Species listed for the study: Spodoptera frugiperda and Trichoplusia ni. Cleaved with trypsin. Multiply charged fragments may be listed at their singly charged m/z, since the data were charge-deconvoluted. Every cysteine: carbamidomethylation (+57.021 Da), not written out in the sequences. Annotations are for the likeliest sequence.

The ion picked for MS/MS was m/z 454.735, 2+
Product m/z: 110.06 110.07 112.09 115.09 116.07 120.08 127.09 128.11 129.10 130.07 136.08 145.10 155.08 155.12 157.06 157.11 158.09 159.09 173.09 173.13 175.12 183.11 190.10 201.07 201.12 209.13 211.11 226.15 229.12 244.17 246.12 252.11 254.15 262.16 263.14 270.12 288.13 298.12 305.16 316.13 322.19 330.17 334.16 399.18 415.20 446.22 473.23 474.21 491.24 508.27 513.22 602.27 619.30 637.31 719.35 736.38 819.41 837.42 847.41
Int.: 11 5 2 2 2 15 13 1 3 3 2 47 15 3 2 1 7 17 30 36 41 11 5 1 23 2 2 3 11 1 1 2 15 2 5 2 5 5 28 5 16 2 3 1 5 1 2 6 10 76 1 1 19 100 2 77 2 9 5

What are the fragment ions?
112.09 = imm(R-NH3), 120.08 = imm(F), 145.10 = a2, 155.08 = b2-H2O, 157.11 = y1-H2O, 158.09 = y1-NH3, 159.09 = imm(W), 173.09 = b2, 173.13 = internal TV-CO, 175.12 = y1, 183.11 = internal TV-H2O, 201.12 = internal TV, 211.11 = internal VE-H2O, 229.12 = internal VE, 244.17 = a3, 254.15 = b3-H2O, 288.13 = internal EW-CO, 298.12 = internal EW-H2O, 305.16 = y2-NH3, 316.13 = internal EW, 322.19 = y2, 330.17 = internal TVE, 334.16 = internal WF, 415.20 = internal VEW, 446.22 = p-NH3(2+), 491.24 = y3-NH3, 508.27 = y3, 619.30 = y4-H2O, 637.31 = y4, 719.35 = y5-NH3, 736.38 = y5, 819.41 = y6-H2O, 837.42 = y6

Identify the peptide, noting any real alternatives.
ATVEWFR, almost certain

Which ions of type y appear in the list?
y1, y2, y3, y4, y5 and y6.

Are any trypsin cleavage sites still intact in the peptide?
No site was missed.